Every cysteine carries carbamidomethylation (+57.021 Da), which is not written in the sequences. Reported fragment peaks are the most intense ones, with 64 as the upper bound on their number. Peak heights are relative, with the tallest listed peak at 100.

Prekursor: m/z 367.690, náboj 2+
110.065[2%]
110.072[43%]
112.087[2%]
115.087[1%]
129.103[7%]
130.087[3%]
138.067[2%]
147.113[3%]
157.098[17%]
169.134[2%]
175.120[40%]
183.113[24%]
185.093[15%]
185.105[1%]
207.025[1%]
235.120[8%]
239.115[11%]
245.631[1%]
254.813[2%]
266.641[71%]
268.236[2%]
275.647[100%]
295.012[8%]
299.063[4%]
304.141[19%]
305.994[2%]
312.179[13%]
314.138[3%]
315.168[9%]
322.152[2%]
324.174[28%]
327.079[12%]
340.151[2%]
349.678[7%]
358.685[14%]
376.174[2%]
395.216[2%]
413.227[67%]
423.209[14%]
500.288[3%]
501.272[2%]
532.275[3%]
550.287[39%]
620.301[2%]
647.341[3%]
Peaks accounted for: 175.12 = y1 +R; 312.18 = y2 +H; 413.23 = y3 +T; 550.29 = y4 +H; 275.65 = y4 2+; 647.34 = y5 +P; 324.17 = y5 2+; 185.09 = b2 +SP; 322.15 = b3 +H; 395.22 = y3-H2O; 532.28 = y4-H2O; 266.64 = y4-H2O 2+; 315.17 = y5-H2O 2+; 304.14 = b3-H2O; 157.10 = a2; 358.69 = precursor-H2O 2+; 235.12 = int(PH); 239.12 = int(HT); 376.17 = int(HTH); 110.07 = imm H; 112.09 = imm R-NH3
ID: SPHTHR, 0.98
Modified residues: none; Molecular formula: C30H47N13O9; Calculated monoisotopic mass: 733.3620 Da; Bond coverage: 5 of 5; Protein: Epidermal growth factor receptor kinase substrate 8-like protein 2 (EPS8L2, Q9H6S3)

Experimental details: The sample analysed here came from Homo sapiens. The peptide ions were fragmented by HCD.